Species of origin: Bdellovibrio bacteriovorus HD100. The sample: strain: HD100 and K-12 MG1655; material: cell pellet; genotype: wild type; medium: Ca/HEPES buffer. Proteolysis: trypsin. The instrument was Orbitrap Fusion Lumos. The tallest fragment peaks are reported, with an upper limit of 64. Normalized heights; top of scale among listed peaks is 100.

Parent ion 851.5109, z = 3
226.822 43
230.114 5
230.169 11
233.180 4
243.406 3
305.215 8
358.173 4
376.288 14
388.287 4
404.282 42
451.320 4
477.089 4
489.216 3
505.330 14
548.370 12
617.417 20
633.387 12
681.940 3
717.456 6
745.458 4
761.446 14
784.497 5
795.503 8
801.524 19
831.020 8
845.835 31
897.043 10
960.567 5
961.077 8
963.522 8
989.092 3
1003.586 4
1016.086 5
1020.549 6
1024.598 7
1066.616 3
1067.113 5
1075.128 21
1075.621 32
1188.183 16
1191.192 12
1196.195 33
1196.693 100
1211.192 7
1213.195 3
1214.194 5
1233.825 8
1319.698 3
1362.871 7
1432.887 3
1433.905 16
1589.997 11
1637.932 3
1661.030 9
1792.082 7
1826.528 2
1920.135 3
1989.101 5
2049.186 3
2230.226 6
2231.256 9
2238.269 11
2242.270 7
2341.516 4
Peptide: (tmtpro)-VTQQMAGVAEK(tmtpro)PRPK(tmtpro)
Conf.: very strong
Modifications: a TMTpro tag on the N-terminus, a TMTpro tag on K11 and a TMTpro tag on K15 | Explained intensity: 55% | Bonds covered: 13 of 14 | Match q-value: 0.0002 | Observed mass: 2551.511 Da | Stretches of unproven order: P12-R13
Labelled peaks: 451.320 [y1 +K(tmtpro)], 548.370 [y2 +P], 801.524 [y4 +PR], 1233.825 [y5 +K(tmtpro)], 617.417 [y5++], 1362.871 [y6 +E], 681.940 [y6++], 1433.905 [y7 +A], 717.456 [y7++], 1589.997 [y9 +GV], 795.503 [y9++], 1661.030 [y10 +A], 831.020 [y10++], 1792.082 [y11 +M], 1920.135 [y12 +Q], 960.567 [y12++], 1024.598 [y13++ +Q], 1075.128 [y14++ +T], 404.282 [b1 +(tmtpro)-V], 505.330 [b2 +T], 633.387 [b3 +Q], 761.446 [b4 +Q], 963.522 [b6 +MA], 1020.549 [b7 +G], 1319.698 [b10 +VAE], 784.497 [y4-NH3], 1016.086 [y13-NH3++], 1066.616 [y14-NH3++], 376.288 [a1], 845.835 [p-NH3+++], 230.114 [int. TQ], 358.173 [int. TQQ], 305.215 [intact tag], 961.077 [y12++ isotope], 1067.113 [y14-NH3++ isotope], 1075.621 [y14++ isotope]